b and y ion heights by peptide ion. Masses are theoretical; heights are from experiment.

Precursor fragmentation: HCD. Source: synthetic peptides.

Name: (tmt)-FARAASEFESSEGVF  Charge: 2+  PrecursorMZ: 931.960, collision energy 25
166.0863 3 y1
265.1547 3 y2
322.1761 1 y3
377.2386 2 b1
481.7665 2 b7^2+
555.3007 1 b8^2+
619.8220 7 b9^2+
663.3380 3 b10^2+
675.4139 1 b4
706.8540 6 b11^2+
746.4510 2 b5
771.3753 31 b12^2+
799.8860 57 b13^2+
849.4202 100 b14^2+
962.5257 3 b7
1238.6367 3 b9
1325.6687 1 b10
1412.7008 1 b11
1541.7434 1 b12
1598.7648 1 b13

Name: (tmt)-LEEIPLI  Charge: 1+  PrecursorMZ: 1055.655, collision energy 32
342.2387 4 y3
343.2543 9 b1
472.2969 15 b2
601.3395 100 b3
714.4235 61 b4
811.4763 5 b5
924.5604 5 b6

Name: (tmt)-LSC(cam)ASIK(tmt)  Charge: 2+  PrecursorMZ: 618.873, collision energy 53
343.2543 100 b1
376.2757 78 y1
430.2863 54 b2
489.3598 18 y2
576.3918 12 y3
590.3170 43 b3
647.4290 8 y4
661.3541 21 b4
748.3861 13 b5
807.4596 2 y5
894.4916 3 y6

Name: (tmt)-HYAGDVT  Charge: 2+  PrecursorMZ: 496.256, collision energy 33
110.0706 2 H immonium
120.0655 9 y1
219.1339 3 y2
329.6791 9 b4^2+
367.2291 18 b1
387.1926 100 b5^2+
436.7268 2 b6^2+
530.2924 10 b2
601.3296 6 b3
658.3510 5 b4
773.3780 57 b5
872.4464 3 b6

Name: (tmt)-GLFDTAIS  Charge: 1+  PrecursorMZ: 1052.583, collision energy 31
287.1917 9 b1
400.2757 22 b2
547.3442 17 b3
662.3711 100 b4
763.4188 46 b5
834.4559 86 b6
947.5400 46 b7

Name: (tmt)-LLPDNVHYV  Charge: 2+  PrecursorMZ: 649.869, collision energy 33
281.1496 9 y2
343.2543 8 b1
418.2085 27 y3
456.3383 26 b2
509.7978 86 b7^2+
517.2769 1 y4
591.3295 22 b8^2+
631.3198 3 y5
668.4180 17 b4
782.4610 50 b5
843.3995 3 y7
881.5294 100 b6
956.4836 1 y8
1018.5883 4 b7

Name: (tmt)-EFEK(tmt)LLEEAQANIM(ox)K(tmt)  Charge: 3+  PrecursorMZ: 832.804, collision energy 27
376.2757 20 y1
523.3112 40 y2
609.8785 40 b6^2+
674.3998 40 b7^2+
738.9211 60 b8^2+
750.4381 40 y4
774.4397 60 b9^2+
821.4752 40 y5
838.4690 100 b10^2+
873.9875 80 b11^2+
931.0090 40 b12^2+
987.5510 40 b13^2+

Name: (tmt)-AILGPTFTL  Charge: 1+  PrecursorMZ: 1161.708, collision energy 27
301.2073 17 b1
380.2180 1 y3
414.2914 58 b2
527.3754 100 b3
578.3184 11 y5
584.3969 60 b4
635.3399 10 y6
681.4497 2 b5
748.4240 12 y7
782.4974 18 b6
861.5081 7 y8
929.5658 31 b7
1030.6134 29 b8